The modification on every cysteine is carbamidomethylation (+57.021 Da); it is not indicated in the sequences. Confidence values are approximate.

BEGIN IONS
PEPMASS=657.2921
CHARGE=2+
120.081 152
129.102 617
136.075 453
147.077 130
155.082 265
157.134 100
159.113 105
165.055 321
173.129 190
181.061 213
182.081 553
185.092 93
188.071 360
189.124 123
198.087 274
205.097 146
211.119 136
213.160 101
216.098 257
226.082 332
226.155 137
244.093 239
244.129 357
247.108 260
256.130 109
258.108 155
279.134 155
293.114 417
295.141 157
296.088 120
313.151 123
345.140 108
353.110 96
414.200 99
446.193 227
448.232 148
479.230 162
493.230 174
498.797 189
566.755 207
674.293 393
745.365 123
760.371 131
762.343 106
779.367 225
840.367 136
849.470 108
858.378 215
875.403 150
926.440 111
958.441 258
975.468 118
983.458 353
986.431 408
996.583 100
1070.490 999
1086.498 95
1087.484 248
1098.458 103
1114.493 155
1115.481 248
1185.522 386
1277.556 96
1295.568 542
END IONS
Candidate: QDSGFRPSQEY
Confidence in the match: confident
Modified residues: none; Formula: C56H80N16O21; Monoisotopic mass: 1312.5684 Da; Precursor mass error: +1.0 ppm; Organism: Caenorhabditis elegans; Measured neutral mass: 1312.570 Da; Residues the ladder does not order: R6-S8, Q9-E10
Identified fragments: 120.081 [imm. F]; 136.075 [imm. Y]; 182.081 [y1]; 185.092 [PS internal]; 205.097 [GF internal]; 216.098 [a2]; 226.082 [b2-18]; 244.093 [b2]; 258.108 [QE internal]; 293.114 [y2-18]; 295.141 [PSQ-18 internal]; 313.151 [PSQ internal]; 345.140 [SQE internal]; 448.232 [SGFR internal]; 493.230 [b9-18^2]; 566.755 [b10^2]; 674.293 [b6-17]; 762.343 [y6-17]; 779.367 [y6]; 858.378 [b8-17]; 875.403 [b8]; 926.440 [y7]; 983.458 [y8]; 986.431 [b9-17]; 1070.490 [y9]; 1114.493 [b10-18]; 1115.481 [b10-17]; 1185.522 [y10]

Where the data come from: The sample derives from Caenorhabditis elegans. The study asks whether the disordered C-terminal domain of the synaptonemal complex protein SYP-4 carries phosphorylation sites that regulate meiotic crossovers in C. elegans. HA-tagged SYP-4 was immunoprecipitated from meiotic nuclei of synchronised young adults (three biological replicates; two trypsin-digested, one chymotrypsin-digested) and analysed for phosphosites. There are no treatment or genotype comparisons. Sample details: strain: syp-4::ha(ie29); gfp::cosa-1(meIs8); genotype: HA-tagged SYP-4, GFP-tagged COSA-1; material: meiotic nuclei from germline; time: young adult (48 hours after L1); medium: peptone-enriched nematode growth medium with E. coli OP50; treatment: bait: anti-HA antibody (SYP-4::HA); extract: anti-HA immunoprecipitation, in-gel digestion. The proteins were cleaved with chymotrypsin.